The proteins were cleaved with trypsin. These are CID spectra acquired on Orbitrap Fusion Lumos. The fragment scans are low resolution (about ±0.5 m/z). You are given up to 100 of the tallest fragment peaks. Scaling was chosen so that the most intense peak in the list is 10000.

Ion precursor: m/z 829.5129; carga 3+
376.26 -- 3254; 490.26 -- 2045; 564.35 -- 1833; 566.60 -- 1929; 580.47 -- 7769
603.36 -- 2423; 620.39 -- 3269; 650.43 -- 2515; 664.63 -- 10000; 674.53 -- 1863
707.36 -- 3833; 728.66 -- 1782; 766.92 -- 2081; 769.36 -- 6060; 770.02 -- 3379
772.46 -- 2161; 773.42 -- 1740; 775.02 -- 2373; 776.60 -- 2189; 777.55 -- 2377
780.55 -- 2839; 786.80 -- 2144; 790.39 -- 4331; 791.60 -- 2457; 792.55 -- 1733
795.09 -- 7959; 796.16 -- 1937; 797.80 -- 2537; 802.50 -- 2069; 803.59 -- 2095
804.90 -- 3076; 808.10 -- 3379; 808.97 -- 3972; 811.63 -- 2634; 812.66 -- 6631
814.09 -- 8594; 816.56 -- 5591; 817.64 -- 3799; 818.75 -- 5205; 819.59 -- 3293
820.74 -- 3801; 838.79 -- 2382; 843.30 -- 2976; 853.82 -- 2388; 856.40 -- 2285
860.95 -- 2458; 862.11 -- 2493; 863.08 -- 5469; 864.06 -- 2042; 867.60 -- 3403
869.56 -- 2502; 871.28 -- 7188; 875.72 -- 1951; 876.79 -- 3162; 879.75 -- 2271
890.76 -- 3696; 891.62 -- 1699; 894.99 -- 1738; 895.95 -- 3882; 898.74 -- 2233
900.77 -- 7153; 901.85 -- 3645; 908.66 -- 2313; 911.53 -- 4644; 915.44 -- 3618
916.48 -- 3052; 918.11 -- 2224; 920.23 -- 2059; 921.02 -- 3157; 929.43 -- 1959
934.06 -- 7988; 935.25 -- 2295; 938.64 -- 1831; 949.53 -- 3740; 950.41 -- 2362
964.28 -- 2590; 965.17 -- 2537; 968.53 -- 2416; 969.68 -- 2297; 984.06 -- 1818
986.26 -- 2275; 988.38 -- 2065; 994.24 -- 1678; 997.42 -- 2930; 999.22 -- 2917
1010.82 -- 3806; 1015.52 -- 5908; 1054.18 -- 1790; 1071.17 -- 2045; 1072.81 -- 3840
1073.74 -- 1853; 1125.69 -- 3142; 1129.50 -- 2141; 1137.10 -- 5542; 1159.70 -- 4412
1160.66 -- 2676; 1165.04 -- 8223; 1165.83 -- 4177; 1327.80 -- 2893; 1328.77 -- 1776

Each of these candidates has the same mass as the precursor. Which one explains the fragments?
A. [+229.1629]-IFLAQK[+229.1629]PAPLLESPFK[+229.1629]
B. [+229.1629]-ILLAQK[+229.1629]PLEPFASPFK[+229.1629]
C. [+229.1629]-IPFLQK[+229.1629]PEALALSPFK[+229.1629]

Best fit: A
b and y ions with a match: 18 for A, 7 for B and 10 for C.

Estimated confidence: 99%
Ions assigned: 376.26 [y1], 620.39 [y3], 707.36 [y4], 949.53 [y6], 843.30 [y11 2+], 999.22 [y14 2+], 1072.81 [y15 2+], 490.26 [b2], 603.36 [b3], 674.53 [b4], 802.50 [b5], 769.36 [b10 2+], 890.76 [b12 2+], 934.06 [b13 2+], 580.47 [y8 2+ or b6 2+], 664.63 [b8 2+ or y10 2+], 1159.70 [y8 or b6], 1327.80 [b8 or y10], 950.41 [y6 isotope]